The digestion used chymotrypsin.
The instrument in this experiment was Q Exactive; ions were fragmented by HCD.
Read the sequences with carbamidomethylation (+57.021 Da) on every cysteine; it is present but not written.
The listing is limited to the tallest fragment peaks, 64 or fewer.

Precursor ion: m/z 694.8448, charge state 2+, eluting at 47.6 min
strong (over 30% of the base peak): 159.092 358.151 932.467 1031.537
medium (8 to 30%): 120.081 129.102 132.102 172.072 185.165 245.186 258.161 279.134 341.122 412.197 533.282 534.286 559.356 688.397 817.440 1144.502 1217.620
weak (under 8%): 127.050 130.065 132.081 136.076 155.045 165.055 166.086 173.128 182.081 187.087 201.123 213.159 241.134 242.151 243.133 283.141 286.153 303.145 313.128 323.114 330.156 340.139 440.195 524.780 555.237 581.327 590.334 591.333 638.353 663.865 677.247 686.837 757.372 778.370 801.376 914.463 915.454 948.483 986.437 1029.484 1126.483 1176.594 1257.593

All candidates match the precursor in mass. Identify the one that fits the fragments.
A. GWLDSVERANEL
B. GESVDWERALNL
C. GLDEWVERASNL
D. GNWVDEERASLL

D, GNWVDEERASLL.

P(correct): 0.99
Fragment ions: {"y1": 132.102, "b2-NH3": 155.045, "immonium W": 159.092, "b2": 172.072, "int(SL-CO)": 173.128, "int(SL)": 201.123, "y2": 245.186, "int(WV-CO)": 258.161, "int(WV)": 286.153, "a3": 330.156, "b3-H2O": 340.139, "b3-NH3": 341.122, "b3": 358.151, "b4-NH3": 440.195, "y5": 559.356, "y6": 688.397, "y7": 817.440, "y8-H2O": 914.463, "y8": 932.467, "b8": 986.437, "y9": 1031.537, "b10-H2O": 1126.483, "b10": 1144.502, "y10": 1217.620, "b11": 1257.593}